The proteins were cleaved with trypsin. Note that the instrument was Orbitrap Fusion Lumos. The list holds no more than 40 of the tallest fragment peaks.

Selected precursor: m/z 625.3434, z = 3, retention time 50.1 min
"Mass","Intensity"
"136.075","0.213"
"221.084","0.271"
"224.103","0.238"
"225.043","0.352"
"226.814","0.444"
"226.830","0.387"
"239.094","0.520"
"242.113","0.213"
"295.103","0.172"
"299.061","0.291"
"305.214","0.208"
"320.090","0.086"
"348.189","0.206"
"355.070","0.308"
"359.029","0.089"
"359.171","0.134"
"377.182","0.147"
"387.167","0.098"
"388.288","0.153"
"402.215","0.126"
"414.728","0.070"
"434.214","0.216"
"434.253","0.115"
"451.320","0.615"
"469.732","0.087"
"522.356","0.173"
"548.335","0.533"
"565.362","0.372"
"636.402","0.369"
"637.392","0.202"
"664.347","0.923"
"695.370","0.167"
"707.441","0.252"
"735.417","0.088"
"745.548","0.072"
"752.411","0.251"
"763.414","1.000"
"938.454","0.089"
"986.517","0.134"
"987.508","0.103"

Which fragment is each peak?
451.32 y1 +K(tmtpro); 565.36 y2 +N; 636.40 y3 +A; 707.44 y4 +A; 434.25 b1 +(tmtpro)-E; 664.35 b3 +TE; 763.41 b4 +V; 548.34 y2-NH3; 986.52 b7-H2O; 735.42 a4; 224.10 int(PGS-H2O); 242.11 int(PGS); 136.08 immonium Y; 305.21 cleaved tag

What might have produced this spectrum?
(tmtpro)-ETEVPGSYAANK(tmtpro) (confidence 99%)

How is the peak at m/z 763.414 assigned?
m/z 763.414, ion b4, the first 4 residues (ETEV), charge 1+.

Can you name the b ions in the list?
b1, b3 and b4.

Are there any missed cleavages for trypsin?
No site was missed.

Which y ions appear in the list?
y1, y2, y3 and y4.